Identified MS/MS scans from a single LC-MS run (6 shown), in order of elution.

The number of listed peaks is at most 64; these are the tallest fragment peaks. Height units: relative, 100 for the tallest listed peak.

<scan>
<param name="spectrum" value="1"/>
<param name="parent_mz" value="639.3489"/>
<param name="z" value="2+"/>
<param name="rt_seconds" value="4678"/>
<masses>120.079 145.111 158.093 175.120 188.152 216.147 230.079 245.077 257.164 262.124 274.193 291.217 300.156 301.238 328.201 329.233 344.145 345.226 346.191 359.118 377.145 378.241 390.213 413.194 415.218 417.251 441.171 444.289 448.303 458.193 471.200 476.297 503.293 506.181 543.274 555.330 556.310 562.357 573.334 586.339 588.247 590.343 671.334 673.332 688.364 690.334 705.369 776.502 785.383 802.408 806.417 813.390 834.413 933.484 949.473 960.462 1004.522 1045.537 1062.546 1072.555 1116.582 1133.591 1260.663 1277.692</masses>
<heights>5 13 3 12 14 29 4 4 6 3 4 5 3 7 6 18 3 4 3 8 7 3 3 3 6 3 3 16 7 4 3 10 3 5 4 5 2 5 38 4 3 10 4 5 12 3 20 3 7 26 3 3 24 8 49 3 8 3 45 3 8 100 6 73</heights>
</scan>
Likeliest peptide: (+144.10)-ALFNDEVAVR (confident)
Marked peaks: 120.079 [Imm-F], 145.111 [cleaved tag], 158.093 [y1-17], 175.120 [y1], 188.152 [a1], 216.147 [b1], 230.079 [int(ND)], 245.077 [int(DE)], 257.164 [y2-17], 274.193 [y2], 300.156 [int(EVA)], 301.238 [a2], 328.201 [y3-17], 329.233 [b2], 344.145 [int(DEV)], 345.226 [y3], 359.118 [int(NDE)], 377.145 [int(FND)], 444.289 [y4], 448.303 [a3], 476.297 [b3], 555.330 [y5-18], 556.310 [y5-17], 573.334 [y5], 590.343 [b4], 671.334 [y6-17], 688.364 [y6], 705.369 [b5], 785.383 [y7-17], 802.408 [y7], 806.417 [a6], 834.413 [b6], 933.484 [b7], 949.473 [y8], 1004.522 [b8], 1045.537 [y9-17], 1062.546 [y9], 1277.692 [parent]

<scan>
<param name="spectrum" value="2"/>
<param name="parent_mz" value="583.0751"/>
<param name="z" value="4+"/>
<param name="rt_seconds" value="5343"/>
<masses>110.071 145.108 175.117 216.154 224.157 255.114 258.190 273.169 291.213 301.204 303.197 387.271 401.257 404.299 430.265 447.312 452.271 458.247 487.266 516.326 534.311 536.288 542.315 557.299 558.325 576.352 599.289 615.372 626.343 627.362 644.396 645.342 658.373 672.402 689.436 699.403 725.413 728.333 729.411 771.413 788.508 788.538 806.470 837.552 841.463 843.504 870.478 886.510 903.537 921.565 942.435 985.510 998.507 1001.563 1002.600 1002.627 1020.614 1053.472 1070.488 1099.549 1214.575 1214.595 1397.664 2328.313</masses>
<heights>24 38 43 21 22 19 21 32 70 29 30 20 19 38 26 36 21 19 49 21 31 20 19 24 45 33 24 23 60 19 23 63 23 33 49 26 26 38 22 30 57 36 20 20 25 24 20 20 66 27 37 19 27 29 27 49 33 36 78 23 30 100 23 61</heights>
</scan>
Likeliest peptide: (+144.10)-QVDRVENNDIVDVLEK(+144.10)R (confident)
Marked peaks: 145.108 [cleaved tag], 175.117 [y1], 224.157 [y2^2], 273.169 [b1], 447.312 [y2], 452.271 [y6^2], 487.266 [b3], 576.352 [y3], 599.289 [b9-17^2], 626.343 [b4-17], 672.402 [y4-17], 689.436 [y4], 725.413 [b5-17], 788.508 [y5], 886.510 [y6-17], 903.537 [y6], 985.510 [b7], 1002.600 [y7], 1099.549 [b8], 1214.595 [b9]

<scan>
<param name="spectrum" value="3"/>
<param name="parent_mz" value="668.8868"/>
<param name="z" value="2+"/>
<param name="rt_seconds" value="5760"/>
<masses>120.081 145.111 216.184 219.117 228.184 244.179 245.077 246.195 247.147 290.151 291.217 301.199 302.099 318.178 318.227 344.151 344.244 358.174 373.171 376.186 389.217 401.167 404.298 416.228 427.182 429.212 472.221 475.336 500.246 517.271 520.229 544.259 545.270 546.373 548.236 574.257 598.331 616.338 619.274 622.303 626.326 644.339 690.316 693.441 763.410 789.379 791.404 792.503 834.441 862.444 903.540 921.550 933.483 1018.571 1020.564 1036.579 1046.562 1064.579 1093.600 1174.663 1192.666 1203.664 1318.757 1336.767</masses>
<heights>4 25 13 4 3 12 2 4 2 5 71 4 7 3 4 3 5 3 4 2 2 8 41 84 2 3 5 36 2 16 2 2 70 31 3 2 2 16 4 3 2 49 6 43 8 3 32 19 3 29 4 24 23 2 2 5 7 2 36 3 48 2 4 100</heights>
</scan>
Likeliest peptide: (+144.10)-VGDEVFAAIK(+144.10) (confident)
Marked peaks: 120.081 [Imm-F], 145.111 [cleaved tag], 216.184 [a1], 244.179 [b1], 245.077 [int(DE)], 290.151 [int(FAA)], 291.217 [y1], 301.199 [b2], 302.099 [int(GDE)], 358.174 [int(EVF-18)], 376.186 [int(EVF)], 389.217 [int(VFAA)], 401.167 [int(GDEV)], 404.298 [y2], 416.228 [b3], 475.336 [y3], 517.271 [a4], 545.270 [b4], 546.373 [y4], 616.338 [a5], 626.326 [b5-18], 644.339 [b5], 693.441 [y5], 763.410 [a6], 791.404 [b6], 792.503 [y6], 862.444 [b7], 903.540 [y7-18], 921.550 [y7], 933.483 [b8], 1018.571 [y8-18], 1036.579 [y8], 1046.562 [b9], 1093.600 [y9], 1336.767 [parent]

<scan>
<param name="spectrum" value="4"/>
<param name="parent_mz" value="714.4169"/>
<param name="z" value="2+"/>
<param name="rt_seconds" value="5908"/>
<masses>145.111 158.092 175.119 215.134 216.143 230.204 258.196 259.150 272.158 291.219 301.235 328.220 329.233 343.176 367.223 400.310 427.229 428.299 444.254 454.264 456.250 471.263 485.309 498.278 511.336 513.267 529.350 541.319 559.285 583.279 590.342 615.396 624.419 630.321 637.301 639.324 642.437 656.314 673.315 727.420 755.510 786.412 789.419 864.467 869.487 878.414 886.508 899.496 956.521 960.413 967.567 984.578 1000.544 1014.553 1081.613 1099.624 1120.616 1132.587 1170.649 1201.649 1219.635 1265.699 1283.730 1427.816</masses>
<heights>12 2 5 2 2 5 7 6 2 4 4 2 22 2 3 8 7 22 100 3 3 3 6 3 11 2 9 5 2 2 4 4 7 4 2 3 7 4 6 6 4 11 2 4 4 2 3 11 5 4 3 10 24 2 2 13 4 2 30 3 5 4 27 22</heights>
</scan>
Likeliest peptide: (+144.10)-IAVTLLNDPATR (confident)
Marked peaks: 145.111 [cleaved tag], 158.092 [y1-17], 175.119 [y1], 258.196 [b1], 301.235 [a2], 329.233 [b2], 400.310 [a3], 427.229 [y4-17], 428.299 [b3], 444.254 [y4], 511.336 [b4-18], 529.350 [b4], 559.285 [y5], 624.419 [b5-18], 642.437 [b5], 673.315 [y6], 755.510 [b6], 786.412 [y7], 899.496 [y8], 967.567 [b8-17], 984.578 [b8], 1000.544 [y9], 1081.613 [y10-18], 1099.624 [y10], 1170.649 [y11]

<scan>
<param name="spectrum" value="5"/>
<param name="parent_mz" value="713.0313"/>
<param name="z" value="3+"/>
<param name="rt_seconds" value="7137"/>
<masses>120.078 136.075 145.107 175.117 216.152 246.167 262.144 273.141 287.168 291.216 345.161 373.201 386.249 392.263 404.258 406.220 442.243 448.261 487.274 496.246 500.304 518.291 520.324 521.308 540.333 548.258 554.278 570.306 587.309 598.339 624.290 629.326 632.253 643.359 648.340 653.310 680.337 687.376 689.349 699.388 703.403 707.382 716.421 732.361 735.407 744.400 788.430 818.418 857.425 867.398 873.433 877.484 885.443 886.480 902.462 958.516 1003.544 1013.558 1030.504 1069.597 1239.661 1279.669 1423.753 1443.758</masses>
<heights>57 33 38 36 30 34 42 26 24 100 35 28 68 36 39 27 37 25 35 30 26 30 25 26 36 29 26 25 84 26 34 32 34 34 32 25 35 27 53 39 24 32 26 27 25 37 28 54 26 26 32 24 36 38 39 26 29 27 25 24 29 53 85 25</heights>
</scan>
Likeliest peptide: (+144.10)-AVAM(+15.99)DGLMASGALSDPLDSR (probable)
Marked peaks: 145.107 [cleaved tag], 175.117 [y1], 262.144 [y2], 386.249 [b3], 587.309 [y5], 818.418 [b7], 867.398 [y17-18^2], 902.462 [y8], 1030.504 [y10]

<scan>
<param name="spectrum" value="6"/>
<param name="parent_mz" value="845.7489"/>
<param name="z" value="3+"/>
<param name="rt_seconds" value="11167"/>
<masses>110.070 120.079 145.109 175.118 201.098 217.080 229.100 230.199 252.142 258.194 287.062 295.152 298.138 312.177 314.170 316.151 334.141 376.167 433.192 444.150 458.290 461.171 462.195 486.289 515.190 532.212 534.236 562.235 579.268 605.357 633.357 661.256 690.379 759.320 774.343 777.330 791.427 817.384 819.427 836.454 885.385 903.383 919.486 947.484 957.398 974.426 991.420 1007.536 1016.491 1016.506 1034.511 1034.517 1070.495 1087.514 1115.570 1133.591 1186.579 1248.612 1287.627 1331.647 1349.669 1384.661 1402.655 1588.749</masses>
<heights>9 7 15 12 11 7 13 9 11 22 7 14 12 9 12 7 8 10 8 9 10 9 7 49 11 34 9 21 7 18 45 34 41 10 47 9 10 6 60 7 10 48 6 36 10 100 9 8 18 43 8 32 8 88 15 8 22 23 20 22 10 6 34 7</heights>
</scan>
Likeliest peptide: (+144.10)-LPMFGEQSVDTVIAELEAC(+45.99)HR (confident)
Marked peaks: 110.070 [Imm-H], 120.079 [Imm-F], 145.109 [cleaved tag], 175.118 [y1], 229.100 [int(PM)], 230.199 [a1], 258.194 [b1], 287.062 [int(C(+45.99)H)], 295.152 [y2-17], 312.177 [y2], 314.170 [int(IAE)], 316.151 [int(VDT)], 334.141 [int(FGE)], 433.192 [int(PMFG)], 444.150 [y3-17], 458.290 [a3], 461.171 [y3], 486.289 [b3], 515.190 [y4-17], 532.212 [y4], 562.235 [int(PMFGE)], 633.357 [b4], 661.256 [y5], 690.379 [b5], 774.343 [y6], 791.427 [a6], 819.427 [b6], 885.385 [y7-18], 903.383 [y7], 919.486 [a7], 947.484 [b7], 957.398 [y8-17], 974.426 [y8], 1016.506 [b8-18], 1034.511 [b8], 1070.495 [y9-17], 1087.514 [y9], 1115.570 [b9-18], 1133.591 [b9], 1186.579 [y10], 1248.612 [b10], 1287.627 [y11], 1331.647 [b11-18], 1349.669 [b11], 1384.661 [y12-18], 1402.655 [y12], 1588.749 [y14]

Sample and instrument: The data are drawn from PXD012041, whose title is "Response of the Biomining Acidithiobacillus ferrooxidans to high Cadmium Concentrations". The sample originates from Acidithiobacillus ferrooxidans ATCC 53993. The study asks how the biomining acidophile Acidithiobacillus ferrooxidans ATCC 53993 copes with high cadmium concentrations. Cells grown without cadmium, cells adapted to 100 mM CdSO4 and cells given a 60 min shock in 75 mM CdSO4 were compared by iTRAQ 4-plex quantitative proteomics. The three labelled samples were pooled into one mix, which was injected three times as technical replicates. The protease used was trypsin. The spectra were recorded on TripleTOF 5600.